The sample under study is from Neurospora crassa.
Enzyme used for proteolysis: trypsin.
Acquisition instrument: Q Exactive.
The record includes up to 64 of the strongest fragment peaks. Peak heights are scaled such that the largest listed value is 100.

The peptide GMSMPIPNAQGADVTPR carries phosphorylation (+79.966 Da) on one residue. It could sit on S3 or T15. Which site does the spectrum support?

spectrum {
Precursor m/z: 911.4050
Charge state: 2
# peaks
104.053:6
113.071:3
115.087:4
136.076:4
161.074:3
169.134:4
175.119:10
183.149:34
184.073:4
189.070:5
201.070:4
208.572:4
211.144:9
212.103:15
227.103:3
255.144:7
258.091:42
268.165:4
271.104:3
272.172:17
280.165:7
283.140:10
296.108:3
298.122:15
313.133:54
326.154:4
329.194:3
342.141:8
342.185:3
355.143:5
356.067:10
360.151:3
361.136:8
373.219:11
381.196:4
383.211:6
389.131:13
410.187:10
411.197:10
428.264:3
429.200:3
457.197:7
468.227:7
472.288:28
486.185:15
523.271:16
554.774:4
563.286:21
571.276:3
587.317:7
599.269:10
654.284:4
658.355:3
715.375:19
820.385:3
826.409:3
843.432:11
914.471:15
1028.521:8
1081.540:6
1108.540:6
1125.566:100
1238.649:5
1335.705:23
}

The modification is located at S3, i.e. GMS[+79.9663]MPIPNAQGADVTPR. S3 fits y4 at 472.288, y11 at 1125.566 and y13 at 1335.705; the alternative, T15, fails to.

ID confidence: firm
Identified fragments: 175.119 [y1]; 272.172 [y2]; 373.219 [y3]; 472.288 [y4]; 587.317 [y5]; 658.355 [y6]; 715.375 [y7]; 843.432 [y8]; 914.471 [y9]; 1028.521 [y10]; 1125.566 [y11]; 563.286 [y11^2+]; 1238.649 [y12]; 1335.705 [y13]; 189.070 [b2]; 356.067 [b3]; 255.144 [y2-NH3]; 826.409 [y8-NH3]; 1108.540 [y11-NH3]; 554.774 [y11-NH3^2+]; 258.091 [b3-H3PO4]; 389.131 [b4-H3PO4]; 486.185 [b5-H3PO4]; 599.269 [b6-H3PO4]; 161.074 [a2]; 183.149 [internal-PI-CO]; 211.144 [internal-PI]; 212.103 [internal-PN]; 283.140 [internal-PNA]; 342.185 [internal-MPI]; 411.197 [internal-PNAQ]; 104.053 [immonium M]